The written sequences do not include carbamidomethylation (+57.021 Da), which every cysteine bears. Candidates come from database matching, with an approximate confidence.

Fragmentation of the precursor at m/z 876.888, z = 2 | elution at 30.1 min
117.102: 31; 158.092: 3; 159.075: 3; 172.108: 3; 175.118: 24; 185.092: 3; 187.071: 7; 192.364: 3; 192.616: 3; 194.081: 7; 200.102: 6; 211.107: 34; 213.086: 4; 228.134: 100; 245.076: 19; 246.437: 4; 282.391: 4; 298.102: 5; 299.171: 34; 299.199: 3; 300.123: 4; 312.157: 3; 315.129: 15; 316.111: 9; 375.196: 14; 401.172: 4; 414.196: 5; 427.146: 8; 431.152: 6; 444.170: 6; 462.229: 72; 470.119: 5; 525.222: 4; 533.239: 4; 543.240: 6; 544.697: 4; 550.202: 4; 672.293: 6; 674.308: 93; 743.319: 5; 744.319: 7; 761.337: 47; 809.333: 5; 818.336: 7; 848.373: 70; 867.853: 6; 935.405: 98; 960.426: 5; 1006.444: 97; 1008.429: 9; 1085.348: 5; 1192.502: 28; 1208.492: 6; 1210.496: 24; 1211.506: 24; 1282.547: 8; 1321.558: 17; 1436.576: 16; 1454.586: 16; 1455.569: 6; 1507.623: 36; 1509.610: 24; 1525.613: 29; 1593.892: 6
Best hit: (carb)-VQAEEFASSSPDSAER
Estimated probability: 99%
Formula: C71H109N21O31 | Theoretical neutral mass: 1751.7598 Da | Intensity explained: 48%
Marked peaks:
117.102: 31 <?>; 158.092: 3 <y1-17>; 159.075: 3 <int. AS>; 172.108: 3 <int. QA-28>; 175.118: 24 <y1>; 185.092: 3 <int. SP>; 187.071: 7 <?>; 192.364: 3 <?>; 192.616: 3 <?>; 194.081: 7 <?>; 200.102: 6 <int. QA>; 211.107: 34 <?>; 213.086: 4 <int. PD>; 228.134: 100 <?>; 245.076: 19 <?>; 246.437: 4 <?>; 282.391: 4 <?>; 298.102: 5 <?>; 299.171: 34 <?>; 299.199: 3 <?>; 300.123: 4 <?>; 312.157: 3 <?>; 315.129: 15 <?>; 316.111: 9 <?>; 375.196: 14 <y3>; 401.172: 4 <?>; 414.196: 5 <?>; 427.146: 8 <?>; 431.152: 6 <?>; 444.170: 6 <?>; 462.229: 72 <y4>; 470.119: 5 <?>; 525.222: 4 <?>; 533.239: 4 <?>; 543.240: 6 <?>; 544.697: 4 <?>; 550.202: 4 <?>; 672.293: 6 <?>; 674.308: 93 <y6>; 743.319: 5 <y7-18>; 744.319: 7 <y7-17>; 761.337: 47 <y7>; 809.333: 5 <?>; 818.336: 7 <?>; 848.373: 70 <y8>; 867.853: 6 <?>; 935.405: 98 <y9>; 960.426: 5 <?>; 1006.444: 97 <y10>; 1008.429: 9 <?>; 1085.348: 5 <?>; 1192.502: 28 <?>; 1208.492: 6 <?>; 1210.496: 24 <?>; 1211.506: 24 <?>; 1282.547: 8 <y12>; 1321.558: 17 <?>; 1436.576: 16 <?>; 1454.586: 16 <?>; 1455.569: 6 <?>; 1507.623: 36 <?>; 1509.610: 24 <?>; 1525.613: 29 <?>; 1593.892: 6 <?>

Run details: Species of origin: Homo sapiens. Fragmentation by HCD.